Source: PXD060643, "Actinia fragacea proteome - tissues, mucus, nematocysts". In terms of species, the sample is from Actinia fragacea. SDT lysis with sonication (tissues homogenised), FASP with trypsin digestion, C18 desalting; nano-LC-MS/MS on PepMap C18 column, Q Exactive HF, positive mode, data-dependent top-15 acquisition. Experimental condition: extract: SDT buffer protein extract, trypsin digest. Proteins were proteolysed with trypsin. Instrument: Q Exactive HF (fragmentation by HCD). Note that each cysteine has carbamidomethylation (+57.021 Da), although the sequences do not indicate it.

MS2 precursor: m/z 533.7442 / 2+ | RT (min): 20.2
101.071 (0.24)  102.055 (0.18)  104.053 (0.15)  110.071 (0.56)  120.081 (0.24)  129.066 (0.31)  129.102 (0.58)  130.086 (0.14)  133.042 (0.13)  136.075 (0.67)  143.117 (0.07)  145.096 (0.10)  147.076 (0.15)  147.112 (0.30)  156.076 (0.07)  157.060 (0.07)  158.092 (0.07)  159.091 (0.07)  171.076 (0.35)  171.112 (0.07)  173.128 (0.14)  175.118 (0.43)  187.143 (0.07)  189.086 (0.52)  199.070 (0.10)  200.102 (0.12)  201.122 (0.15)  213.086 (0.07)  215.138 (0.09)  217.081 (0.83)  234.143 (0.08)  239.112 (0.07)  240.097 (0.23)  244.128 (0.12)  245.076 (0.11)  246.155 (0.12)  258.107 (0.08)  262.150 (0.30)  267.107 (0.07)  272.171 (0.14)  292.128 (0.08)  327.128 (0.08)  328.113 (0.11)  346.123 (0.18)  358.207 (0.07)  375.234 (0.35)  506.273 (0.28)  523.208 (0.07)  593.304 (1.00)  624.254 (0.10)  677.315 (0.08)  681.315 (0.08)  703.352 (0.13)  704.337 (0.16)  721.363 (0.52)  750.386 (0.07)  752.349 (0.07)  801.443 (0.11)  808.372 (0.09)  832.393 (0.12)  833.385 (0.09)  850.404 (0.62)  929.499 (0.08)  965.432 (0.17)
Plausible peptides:
- TDEQSMLSR - very strong, 99%
Modifications: none
Calculated monoisotopic mass: 1065.4761 Da
Error: -2.1 ppm
Matched intensity: 56%
Bonds covered: 8 of 8
Protein: Ragulator complex protein LAMTOR1 (LOC116292594, A0A6P8HHC1)
Assignments: imm. Q 101.071; imm. E 102.055; imm. M 104.053; y1-NH3 158.092; int LS-CO 173.128; y1 175.118; a2 189.086; b2-H2O 199.070; int LS 201.122; b2 217.081; int EQ-H2O 240.097; int DE 245.076; int EQ 258.107; y2 262.150; b3-H2O 328.113; b3 346.123; y3-NH3 358.207; y3 375.234; y4 506.273; y5 593.304; y6-H2O 703.352; y6-NH3 704.337; y6 721.363; y7-H2O 832.393; y7-NH3 833.385; y7 850.404; y8 965.432